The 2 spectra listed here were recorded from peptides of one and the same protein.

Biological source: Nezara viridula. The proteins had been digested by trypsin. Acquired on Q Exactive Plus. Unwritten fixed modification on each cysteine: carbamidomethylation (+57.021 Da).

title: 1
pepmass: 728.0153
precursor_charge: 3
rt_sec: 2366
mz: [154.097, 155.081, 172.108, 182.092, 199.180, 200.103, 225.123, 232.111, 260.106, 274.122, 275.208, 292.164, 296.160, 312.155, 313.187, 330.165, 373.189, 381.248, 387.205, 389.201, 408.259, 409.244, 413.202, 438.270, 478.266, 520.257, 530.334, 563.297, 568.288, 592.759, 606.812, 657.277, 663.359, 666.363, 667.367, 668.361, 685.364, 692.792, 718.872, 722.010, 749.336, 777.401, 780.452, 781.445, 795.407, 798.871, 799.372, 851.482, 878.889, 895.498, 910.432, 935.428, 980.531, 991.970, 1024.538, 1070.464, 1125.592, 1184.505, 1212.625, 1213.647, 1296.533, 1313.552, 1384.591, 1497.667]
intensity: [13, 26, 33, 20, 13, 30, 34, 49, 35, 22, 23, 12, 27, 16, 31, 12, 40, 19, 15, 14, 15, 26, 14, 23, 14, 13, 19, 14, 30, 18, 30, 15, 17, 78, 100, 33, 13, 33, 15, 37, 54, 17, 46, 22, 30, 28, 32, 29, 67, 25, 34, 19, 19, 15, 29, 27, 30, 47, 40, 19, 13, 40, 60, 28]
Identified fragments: 172.108 (a2), 182.092 (b2-H2O), 200.103 (b2), 232.111 (CV-CO internal), 260.106 (CV internal), 274.122 (LC internal), 275.208 (y2), 292.164 (YK internal), 296.160 (b3-NH3), 313.187 (b3), 373.189 (LCV internal), 387.205 (LLC internal), 389.201 (y6-H2O²⁺), 408.259 (b4-H2O), 409.244 (b4-NH3), 438.270 (y3), 520.257 (PMYK internal), 568.288 (b5-H2O), 592.759 (y9²⁺), 657.277 (y10²⁺), 666.363 (y5), 685.364 (b6), 692.792 (y11²⁺), 722.010 (parent-H2O³⁺), 749.336 (y12²⁺), 777.401 (y6-H2O), 795.407 (y6), 798.871 (y13²⁺), 799.372 (y13²⁺ isotope), 851.482 (b8-H2O), 878.889 (y14²⁺), 910.432 (y7), 935.428 (y15²⁺), 980.531 (b9-H2O), 991.970 (y16²⁺), 1070.464 (y8), 1184.505 (y9), 1296.533 (y10-NH3), 1313.552 (y10), 1384.591 (y11), 1497.667 (y12)
Top hit: QALLCVLAENCDEPMYKK
Confidence: 99%
Other candidates: nothing close

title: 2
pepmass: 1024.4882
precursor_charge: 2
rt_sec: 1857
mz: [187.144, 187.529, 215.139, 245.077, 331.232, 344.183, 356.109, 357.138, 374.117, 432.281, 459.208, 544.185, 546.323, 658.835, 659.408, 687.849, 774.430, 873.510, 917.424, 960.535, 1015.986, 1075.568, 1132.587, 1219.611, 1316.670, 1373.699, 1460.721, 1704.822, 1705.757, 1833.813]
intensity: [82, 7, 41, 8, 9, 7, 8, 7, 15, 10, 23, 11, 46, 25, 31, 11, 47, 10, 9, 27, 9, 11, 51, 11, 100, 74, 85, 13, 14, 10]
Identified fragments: 187.144 (a2), 215.139 (b2), 245.077 (ED internal), 331.232 (y3), 344.183 (b3), 356.109 (EDE-H2O internal), 357.138 (PSGD internal), 374.117 (EDE internal), 432.281 (y4), 459.208 (b4), 546.323 (y5), 658.835 (y13²⁺), 659.408 (y6), 774.430 (y7), 873.510 (y8), 917.424 (y18²⁺), 960.535 (y9), 1015.986 (parent-NH3²⁺), 1075.568 (y10), 1132.587 (y11), 1219.611 (y12), 1316.670 (y13), 1373.699 (y14), 1460.721 (y15), 1704.822 (y17), 1833.813 (y18)
Top hit: TIEDESGPSGDSVDINTALK
Confidence: 99%
Other candidates: nothing close

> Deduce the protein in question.
40S ribosomal protein S12 (NEZAVI_LOCUS9697, A0A9P0HEM0).

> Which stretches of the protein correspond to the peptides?
TIEDESGPSGDSVDINTALK (2-21), QALLCVLAENCDEPMYKK (48-65).

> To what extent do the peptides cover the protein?
They cover 38 of 134 residues (28%).